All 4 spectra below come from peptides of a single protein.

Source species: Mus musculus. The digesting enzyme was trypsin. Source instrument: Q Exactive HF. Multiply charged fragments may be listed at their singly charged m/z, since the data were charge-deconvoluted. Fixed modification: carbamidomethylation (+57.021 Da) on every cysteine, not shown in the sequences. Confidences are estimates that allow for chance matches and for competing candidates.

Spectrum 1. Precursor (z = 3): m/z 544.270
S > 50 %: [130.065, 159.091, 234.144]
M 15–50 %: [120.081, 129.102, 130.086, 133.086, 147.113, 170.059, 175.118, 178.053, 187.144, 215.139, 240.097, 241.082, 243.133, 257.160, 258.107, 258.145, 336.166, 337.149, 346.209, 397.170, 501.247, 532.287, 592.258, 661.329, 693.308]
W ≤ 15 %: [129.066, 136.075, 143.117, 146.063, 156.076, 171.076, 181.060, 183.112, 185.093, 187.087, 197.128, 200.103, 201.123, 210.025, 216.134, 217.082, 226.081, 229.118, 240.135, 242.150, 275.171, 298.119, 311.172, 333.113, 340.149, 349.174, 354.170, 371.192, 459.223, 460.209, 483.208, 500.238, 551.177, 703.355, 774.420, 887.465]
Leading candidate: LEQEVEELEWAQK
Confidence in the match: 99%
Peak labels: 147.113 [y1] | 275.171 [y2] | 346.209 [y3] | 532.287 [y4] | 661.329 [y5] | 774.420 [y6] | 243.133 [b2] | 371.192 [b3] | 500.238 [b4] | 129.102 [y1-H2O] | 130.086 [y1-NH3] | 257.160 [y2-H2O] | 258.145 [y2-NH3] | 354.170 [b3-NH3] | 483.208 [b4-NH3] | 215.139 [a2] | 159.091 [immonium W]

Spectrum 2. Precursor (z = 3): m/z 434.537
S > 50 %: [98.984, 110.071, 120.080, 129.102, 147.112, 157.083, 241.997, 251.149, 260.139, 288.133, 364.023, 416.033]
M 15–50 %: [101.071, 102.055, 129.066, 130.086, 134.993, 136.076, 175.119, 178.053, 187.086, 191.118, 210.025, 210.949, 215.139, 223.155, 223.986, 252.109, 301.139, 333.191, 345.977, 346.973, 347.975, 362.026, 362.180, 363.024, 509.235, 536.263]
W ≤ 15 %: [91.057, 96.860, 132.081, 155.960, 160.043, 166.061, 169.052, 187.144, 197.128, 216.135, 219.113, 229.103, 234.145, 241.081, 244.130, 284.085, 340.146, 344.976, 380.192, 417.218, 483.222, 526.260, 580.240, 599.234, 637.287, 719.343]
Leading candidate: HLEEQETNSSK
Confidence in the match: 99%
Peak labels: 147.112 [y1] | 234.145 [y2] | 536.263 [y5] | 251.149 [b2] | 380.192 [b3] | 509.235 [b4] | 637.287 [b5] | 129.102 [y1-H2O] | 130.086 [y1-NH3] | 216.135 [y2-H2O] | 362.180 [b3-H2O] | 223.155 [a2] | 101.071 [immonium Q] | 102.055 [immonium E] | 110.071 [immonium H]

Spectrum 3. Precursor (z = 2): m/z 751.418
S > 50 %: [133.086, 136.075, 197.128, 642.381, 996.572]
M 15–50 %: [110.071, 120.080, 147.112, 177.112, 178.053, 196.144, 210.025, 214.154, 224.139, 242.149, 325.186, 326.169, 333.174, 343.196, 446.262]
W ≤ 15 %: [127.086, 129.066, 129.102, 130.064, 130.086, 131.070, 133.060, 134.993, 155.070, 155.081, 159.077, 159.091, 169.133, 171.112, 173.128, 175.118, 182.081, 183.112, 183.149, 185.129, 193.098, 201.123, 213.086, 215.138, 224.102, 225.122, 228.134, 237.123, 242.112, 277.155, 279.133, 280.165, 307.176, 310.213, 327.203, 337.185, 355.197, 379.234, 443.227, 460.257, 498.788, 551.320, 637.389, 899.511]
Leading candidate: QLTYPGSLPVIGEK
Confidence in the match: 99%
Peak labels: 147.112 [y1] | 333.174 [y3] | 446.262 [y4] | 642.381 [y6] | 899.511 [y9] | 996.572 [y10] | 498.788 [y10²⁺] | 242.149 [b2] | 343.196 [b3] | 129.102 [y1-H2O] | 130.086 [y1-NH3] | 224.139 [b2-H2O] | 225.122 [b2-NH3] | 325.186 [b3-H2O] | 326.169 [b3-NH3] | 214.154 [a2] | 127.086 [int(PG-CO)] | 155.081 [int(PG)] | 169.133 [int(PV-CO)] | 171.112 [int(IG)] | 173.128 [int(SL-CO)] | 183.112 [int(SL-H2O)] | 197.128 [int(PV)] | 201.123 [int(SL)] | 215.138 [int(LT)] | 224.102 [int(PGS-H2O)] | 242.112 [int(PGS)] | 310.213 [int(LPV)] | 355.197 [int(PGSL)] | 551.320 [int(PGSLPV)] | 136.075 [immonium Y]

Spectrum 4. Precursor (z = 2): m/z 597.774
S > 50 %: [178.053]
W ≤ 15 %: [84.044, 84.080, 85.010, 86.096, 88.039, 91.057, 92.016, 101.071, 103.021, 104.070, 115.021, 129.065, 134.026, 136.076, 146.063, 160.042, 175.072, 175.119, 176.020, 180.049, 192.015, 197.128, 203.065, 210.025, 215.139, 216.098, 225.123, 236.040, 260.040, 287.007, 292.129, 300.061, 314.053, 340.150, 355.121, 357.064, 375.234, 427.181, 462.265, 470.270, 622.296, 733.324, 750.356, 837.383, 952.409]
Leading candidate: ELDSQCSSLR
Confidence in the match: 99%
Peak labels: 175.119 [y1] | 375.234 [y3] | 462.265 [y4] | 622.296 [y5] | 750.356 [y6] | 837.383 [y7] | 952.409 [y8] | 733.324 [y6-NH3] | 225.123 [b2-H2O] | 340.150 [b3-H2O] | 427.181 [b4-H2O] | 215.139 [a2] | 84.044 [immonium E-H2O] | 86.096 [immonium L/I] | 88.039 [immonium D] | 101.071 [immonium Q]

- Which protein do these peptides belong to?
  Inactive serine/threonine-protein kinase TEX14 (Tex14, Q7M6U3).

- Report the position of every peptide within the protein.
  QLTYPGSLPVIGEK (220-233), LEQEVEELEWAQK (753-765), ELDSQCSSLR (766-775), HLEEQETNSSK (1326-1336).

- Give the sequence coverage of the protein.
  Coverage by residue: 48 of 1450 (3%).